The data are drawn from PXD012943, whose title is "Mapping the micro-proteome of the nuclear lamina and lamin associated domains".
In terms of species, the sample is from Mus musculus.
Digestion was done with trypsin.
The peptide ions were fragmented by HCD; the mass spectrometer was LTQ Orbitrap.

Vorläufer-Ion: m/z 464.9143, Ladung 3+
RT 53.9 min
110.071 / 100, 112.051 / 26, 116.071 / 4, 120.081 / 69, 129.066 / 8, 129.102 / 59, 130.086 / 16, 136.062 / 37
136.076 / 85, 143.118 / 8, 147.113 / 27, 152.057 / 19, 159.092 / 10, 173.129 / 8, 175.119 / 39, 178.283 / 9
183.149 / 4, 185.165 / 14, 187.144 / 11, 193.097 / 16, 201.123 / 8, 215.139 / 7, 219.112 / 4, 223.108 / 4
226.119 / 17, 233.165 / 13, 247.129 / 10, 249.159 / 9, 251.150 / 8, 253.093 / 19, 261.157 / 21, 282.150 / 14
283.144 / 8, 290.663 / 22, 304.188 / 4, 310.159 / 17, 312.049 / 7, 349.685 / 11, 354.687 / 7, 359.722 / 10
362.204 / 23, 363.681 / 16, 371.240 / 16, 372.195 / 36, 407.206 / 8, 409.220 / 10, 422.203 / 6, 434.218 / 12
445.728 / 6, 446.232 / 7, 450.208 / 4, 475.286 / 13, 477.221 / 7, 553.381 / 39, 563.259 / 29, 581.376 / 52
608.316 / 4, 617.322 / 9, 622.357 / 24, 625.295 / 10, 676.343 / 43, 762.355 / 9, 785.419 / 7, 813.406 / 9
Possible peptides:
1. HDKNLYFLTNK	99%
PTMs: none; Molecular formula: C64H97N17O18; Theoretical neutral mass: 1391.7197 Da; Precursor error: +0.9 ppm; Backbone bonds with an ion: 7 of 10; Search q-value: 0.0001; Protein match: Protein EFR3 homolog A (Efr3a, Q8BG67); Protein positions: 652-662; Observed mass: 1391.721 Da; Residues the ladder does not order: H1-D2, K3-L5
Peak labels: imm(H) at 110.071, imm(F) at 120.081, y1-H2O at 129.102, y1-NH3 at 130.086, imm(Y) at 136.076, y1 at 147.113, b2 at 253.093, y2 at 261.157, y3 at 362.204, y4 at 475.286, b4-H2O at 477.221, b5 at 608.316, y5 at 622.357, y6 at 785.419